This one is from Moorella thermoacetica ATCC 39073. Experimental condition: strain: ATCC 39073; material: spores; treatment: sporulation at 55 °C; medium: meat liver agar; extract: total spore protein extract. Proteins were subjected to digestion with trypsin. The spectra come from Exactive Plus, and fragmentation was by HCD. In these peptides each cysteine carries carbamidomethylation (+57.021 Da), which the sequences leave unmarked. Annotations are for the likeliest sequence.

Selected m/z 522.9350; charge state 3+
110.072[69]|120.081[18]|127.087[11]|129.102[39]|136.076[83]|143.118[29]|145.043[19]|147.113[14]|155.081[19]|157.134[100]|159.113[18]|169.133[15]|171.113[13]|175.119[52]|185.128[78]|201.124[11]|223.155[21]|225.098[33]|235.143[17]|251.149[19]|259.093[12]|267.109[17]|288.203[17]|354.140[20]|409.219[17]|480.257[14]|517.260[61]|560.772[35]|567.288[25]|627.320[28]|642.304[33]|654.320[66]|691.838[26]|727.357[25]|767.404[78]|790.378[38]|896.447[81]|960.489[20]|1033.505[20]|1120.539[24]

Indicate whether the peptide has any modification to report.
Modifications to report: none.

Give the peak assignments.
110.072 [immonium H], 136.076 [immonium Y], 143.118 [internal-AV-CO], 157.134 [a2], 171.113 [internal-AV], 175.119 [y1], 185.128 [b2], 201.124 [internal-LS], 225.098 [internal-SH], 267.109 [internal-HE], 354.140 [internal-SHE], 409.219 [y3], 480.257 [y4], 517.260 [y9++], 560.772 [y10++], 567.288 [y5], 642.304 [y11++], 654.320 [y6], 691.838 [y12++], 727.357 [y13++], 767.404 [y7], 896.447 [y8], 1033.505 [y9], 1120.539 [y10]

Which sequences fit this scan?
#1 LAVYSHELSSAAYR - 99%

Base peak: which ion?
At m/z 157.134 the ion is a2, which denotes the first 2 residues (LA), charge 1+, minus CO.

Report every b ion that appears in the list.
b2.

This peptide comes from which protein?
ATPase (Moth_1296, Q2RIX9), residues 306 to 319; the same sequence is also encoded elsewhere (other genes: 2).

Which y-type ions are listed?
y1, y3, y4, y5, y6, y7, y8, y9, y10, y11, y12 and y13.